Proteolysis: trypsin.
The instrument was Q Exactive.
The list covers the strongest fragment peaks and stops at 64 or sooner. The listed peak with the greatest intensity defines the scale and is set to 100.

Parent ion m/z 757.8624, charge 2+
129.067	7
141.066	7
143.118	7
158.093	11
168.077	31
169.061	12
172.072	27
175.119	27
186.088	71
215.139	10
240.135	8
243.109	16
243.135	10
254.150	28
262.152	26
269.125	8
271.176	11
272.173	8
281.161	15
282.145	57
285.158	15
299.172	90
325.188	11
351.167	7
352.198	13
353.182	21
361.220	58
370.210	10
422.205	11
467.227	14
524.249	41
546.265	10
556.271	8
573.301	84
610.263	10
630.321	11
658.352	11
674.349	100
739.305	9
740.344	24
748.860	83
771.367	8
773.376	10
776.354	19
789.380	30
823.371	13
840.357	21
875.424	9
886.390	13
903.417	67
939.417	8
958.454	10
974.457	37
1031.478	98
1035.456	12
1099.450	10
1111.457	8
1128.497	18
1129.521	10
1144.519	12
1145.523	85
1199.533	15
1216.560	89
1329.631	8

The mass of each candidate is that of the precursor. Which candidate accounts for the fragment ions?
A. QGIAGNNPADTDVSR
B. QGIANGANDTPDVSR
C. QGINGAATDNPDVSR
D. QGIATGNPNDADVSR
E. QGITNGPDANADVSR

Choice B (QGIANGANDTPDVSR).

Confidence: 99%
Peak identities:
m/z 129.067: int GA
m/z 158.093: a2
m/z 168.077: b2-H2O
m/z 169.061: b2-NH3
m/z 172.072: int NG
m/z 175.119: y1
m/z 186.088: b2
m/z 243.109: int ANG
m/z 262.152: y2
m/z 271.176: a3
m/z 281.161: b3-H2O
m/z 282.145: b3-NH3
m/z 299.172: b3
m/z 352.198: b4-H2O
m/z 353.182: b4-NH3
m/z 361.220: y3
m/z 370.210: b4
m/z 467.227: b5-NH3
m/z 524.249: b6-NH3
m/z 556.271: y5-NH3
m/z 573.301: y5
m/z 674.349: y6
m/z 748.860: parent-H2O²⁺
m/z 771.367: y7-H2O
m/z 789.380: y7
m/z 823.371: b9-H2O
m/z 886.390: y8-NH3
m/z 903.417: y8
m/z 974.457: y9
m/z 1031.478: y10
m/z 1128.497: y11-NH3
m/z 1145.523: y11
m/z 1199.533: y12-NH3
m/z 1216.560: y12